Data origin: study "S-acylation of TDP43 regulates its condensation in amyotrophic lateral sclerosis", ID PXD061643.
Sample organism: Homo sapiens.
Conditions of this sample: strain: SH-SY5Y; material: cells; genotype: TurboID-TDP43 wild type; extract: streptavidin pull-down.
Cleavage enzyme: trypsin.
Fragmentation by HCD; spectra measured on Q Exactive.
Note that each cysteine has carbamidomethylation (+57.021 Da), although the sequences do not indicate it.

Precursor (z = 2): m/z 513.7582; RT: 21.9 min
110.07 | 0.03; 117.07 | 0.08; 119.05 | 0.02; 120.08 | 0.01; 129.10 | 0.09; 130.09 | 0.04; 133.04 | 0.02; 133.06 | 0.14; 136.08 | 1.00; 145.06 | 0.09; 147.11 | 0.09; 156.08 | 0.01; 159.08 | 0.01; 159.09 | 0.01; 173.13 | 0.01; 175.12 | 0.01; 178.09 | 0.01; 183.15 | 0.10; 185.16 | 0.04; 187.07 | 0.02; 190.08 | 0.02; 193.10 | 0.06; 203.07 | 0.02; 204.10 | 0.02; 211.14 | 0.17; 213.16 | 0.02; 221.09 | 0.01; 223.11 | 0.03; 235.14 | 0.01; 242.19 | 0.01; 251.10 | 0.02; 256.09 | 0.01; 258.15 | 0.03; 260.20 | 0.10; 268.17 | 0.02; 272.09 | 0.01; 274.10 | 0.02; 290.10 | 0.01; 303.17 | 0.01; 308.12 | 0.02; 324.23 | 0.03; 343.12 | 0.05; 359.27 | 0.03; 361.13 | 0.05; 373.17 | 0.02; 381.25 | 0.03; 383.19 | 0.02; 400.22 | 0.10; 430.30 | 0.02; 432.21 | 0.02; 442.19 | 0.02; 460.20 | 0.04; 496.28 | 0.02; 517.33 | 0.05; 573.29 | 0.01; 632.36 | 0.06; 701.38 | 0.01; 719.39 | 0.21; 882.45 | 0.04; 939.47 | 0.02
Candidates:
1. SGYSDSAVLK	99%
Chemical formula: C44H71N11O17; Mass error: -1.1 ppm; Share of listed intensity explained: 70%; Source protein: Matrin-3 (MATR3, P43243); Residues: 506-515; Protein's organism: Homo sapiens; Observed mass: 1025.502 Da; Order not shown by the fragments: none
Peak annotations: a2 at 117.07 | y1-18 at 129.10 | y1-17 at 130.09 | Imm-Y at 136.08 | b2 at 145.06 | y1 at 147.11 | SA internal at 159.08 | VL-28 internal at 185.16 | GY-28 internal at 193.10 | SD internal at 203.07 | VL internal at 213.16 | GY internal at 221.09 | YS-28 internal at 223.11 | y2-18 at 242.19 | YS internal at 251.10 | DSA-18 internal at 256.09 | SAV internal at 258.15 | y2 at 260.20 | SDS-18 internal at 272.09 | DSA internal at 274.10 | SDS internal at 290.10 | b3 at 308.12 | y3 at 359.27 | SDSA internal at 361.13 | DSAV internal at 373.17 | y4 at 430.30 | y5 at 517.33 | y6 at 632.36 | y7-18 at 701.38 | y7 at 719.39 | y8 at 882.45 | y9 at 939.47